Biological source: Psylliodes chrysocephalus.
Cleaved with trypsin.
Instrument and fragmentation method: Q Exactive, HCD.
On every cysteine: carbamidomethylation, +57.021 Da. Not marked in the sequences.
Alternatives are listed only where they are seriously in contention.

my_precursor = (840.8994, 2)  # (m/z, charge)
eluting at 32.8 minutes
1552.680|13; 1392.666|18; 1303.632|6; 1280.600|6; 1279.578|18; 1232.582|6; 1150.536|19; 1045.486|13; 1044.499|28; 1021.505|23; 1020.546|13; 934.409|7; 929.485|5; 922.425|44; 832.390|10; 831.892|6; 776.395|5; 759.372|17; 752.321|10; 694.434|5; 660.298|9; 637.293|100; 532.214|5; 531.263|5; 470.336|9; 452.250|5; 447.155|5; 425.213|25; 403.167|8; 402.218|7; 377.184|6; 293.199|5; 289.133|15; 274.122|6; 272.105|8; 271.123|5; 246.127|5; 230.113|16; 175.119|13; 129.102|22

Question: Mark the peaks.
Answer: 175.119 = y1, 425.213 = y3, 637.293 = y5, 752.321 = y6, 922.425 = y8, 1021.505 = y9, 1150.536 = y10, 1279.578 = y11, 1392.666 = y12, 1552.680 = y13, 289.133 = b2, 402.218 = b3, 531.263 = b4, 660.298 = b5, 759.372 = b6, 929.485 = b8, 1044.499 = b9, 271.123 = b2-H2O, 272.105 = b2-NH3, 831.892 = prec-H2O(2+), 832.390 = prec-NH3(2+), 246.127 = CL-CO internal, 274.122 = CL internal, 403.167 = CLE internal

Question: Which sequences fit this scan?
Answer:
1) KCLEEVGLDPDSYR (secure)

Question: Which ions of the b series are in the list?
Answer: b2, b3, b4, b5, b6, b8 and b9.

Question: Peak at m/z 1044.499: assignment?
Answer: m/z 1044.499 is b9: the first 9 residues (KCLEEVGLD), charge 1+.

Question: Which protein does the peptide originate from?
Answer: Myosin heavy chain, muscle (PSYICH_LOCUS1747, A0A9P0CBR1), residues 741 to 754.